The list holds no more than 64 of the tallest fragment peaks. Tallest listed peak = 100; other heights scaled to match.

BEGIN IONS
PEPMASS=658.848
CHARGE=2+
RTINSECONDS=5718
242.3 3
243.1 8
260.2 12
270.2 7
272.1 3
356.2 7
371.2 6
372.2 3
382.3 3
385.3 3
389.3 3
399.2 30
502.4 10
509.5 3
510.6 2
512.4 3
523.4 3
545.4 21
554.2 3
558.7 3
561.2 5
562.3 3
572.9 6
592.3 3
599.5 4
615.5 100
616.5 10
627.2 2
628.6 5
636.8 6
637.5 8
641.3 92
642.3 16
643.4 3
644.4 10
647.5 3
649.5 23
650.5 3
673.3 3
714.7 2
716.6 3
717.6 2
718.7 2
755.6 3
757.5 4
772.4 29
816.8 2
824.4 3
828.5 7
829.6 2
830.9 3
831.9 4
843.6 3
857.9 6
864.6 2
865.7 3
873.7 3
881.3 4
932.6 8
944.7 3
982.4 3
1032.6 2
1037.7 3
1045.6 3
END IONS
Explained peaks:
y6: 644.4
y8 +C(cam)Q: 932.6
y9 +L: 1045.6
b2 +(carb)-EV: 272.1
b3 +L: 385.3
b5 +C(cam)Q: 673.3
b8 +VPI: 982.4
y5 or b4: 545.4
b6 or y7: 772.4
precursor-H2O++: 649.5
Proposed peptide: (carb)-EVLC(cam)QVPISTK
Chance of being right: 90%
Other candidates: none in contention
Modified residues: carbamylation on the N-terminus and carbamidomethylation on C4
Elemental formula: C56H97N15O19S
Monoisotopic mass: 1315.6806 Da
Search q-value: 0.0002
From protein: Malonate-semialdehyde dehydrogenase (iolA, P42412)

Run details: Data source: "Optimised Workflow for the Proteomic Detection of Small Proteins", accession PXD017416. Organism: Bacillus subtilis subsp. subtilis str. 168. Sample details: strain: 168 trp+; material: cells; extract: Lys-C digest; method: LTQ Orbitrap Elite, CID. The spectra were recorded with CID fragmentation. MS2 resolution: low (0.5 m/z tolerance).